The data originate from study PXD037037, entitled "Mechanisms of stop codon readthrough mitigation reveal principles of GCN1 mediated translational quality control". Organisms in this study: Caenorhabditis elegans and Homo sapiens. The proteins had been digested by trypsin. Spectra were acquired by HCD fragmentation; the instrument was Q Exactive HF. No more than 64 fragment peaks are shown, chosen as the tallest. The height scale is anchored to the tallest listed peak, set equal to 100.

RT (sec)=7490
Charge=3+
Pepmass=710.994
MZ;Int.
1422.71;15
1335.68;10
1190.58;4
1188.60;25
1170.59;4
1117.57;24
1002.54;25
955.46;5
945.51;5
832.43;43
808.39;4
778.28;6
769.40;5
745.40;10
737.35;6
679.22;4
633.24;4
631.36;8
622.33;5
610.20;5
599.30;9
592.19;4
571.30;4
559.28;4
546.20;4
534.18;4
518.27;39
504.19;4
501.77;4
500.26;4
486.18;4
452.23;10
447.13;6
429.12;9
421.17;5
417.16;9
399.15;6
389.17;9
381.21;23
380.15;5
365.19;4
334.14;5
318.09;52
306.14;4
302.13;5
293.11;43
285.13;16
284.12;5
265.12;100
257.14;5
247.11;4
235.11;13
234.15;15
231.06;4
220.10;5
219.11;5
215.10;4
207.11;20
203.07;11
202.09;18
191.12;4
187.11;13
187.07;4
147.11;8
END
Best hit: YESDDVSFADGISNIHFSK
Posterior probability: 99%
Mods: none
Elemental formula: C94H135N23O34
Calculated monoisotopic mass: 2129.9542 Da
Matched intensity: 83%
Cleavages seen: 16 of 18
Source protein: UDP-glucuronosyltransferase (ugt-26, H2KYQ0)
Taxon: Caenorhabditis elegans
Neutral mass: 2129.960 Da
Labelled peaks:
147.11  y1+
187.07  int. AD
187.11  int. VS
191.12  int. FA-CO
203.07  int. SD
207.11  int. SF-CO
215.10  int. DV
219.11  int. FA
231.06  int. DD
234.15  y2+
235.11  int. SF
257.14  int. HF-CO
265.12  a2+
285.13  int. HF
293.11  b2+
306.14  int. SFA
318.09  int. SDD
334.14  int. FAD
365.19  int. NIH
380.15  b3+
381.21  y3+
417.16  int. SDDV
421.17  int. SFAD
447.13  int. ESDD
452.23  int. SNIH
500.26  y4-H2O+
501.77  y9++
518.27  y4+
559.28  y10++
592.19  b5-H2O+
610.20  b5+
631.36  y5+
745.40  y6+
778.28  b7-H2O+
832.43  y7+
945.51  y8+
1002.54  y9+
1117.57  y10+
1170.59  y11-H2O+
1188.60  y11+
1335.68  y12+
1422.71  y13+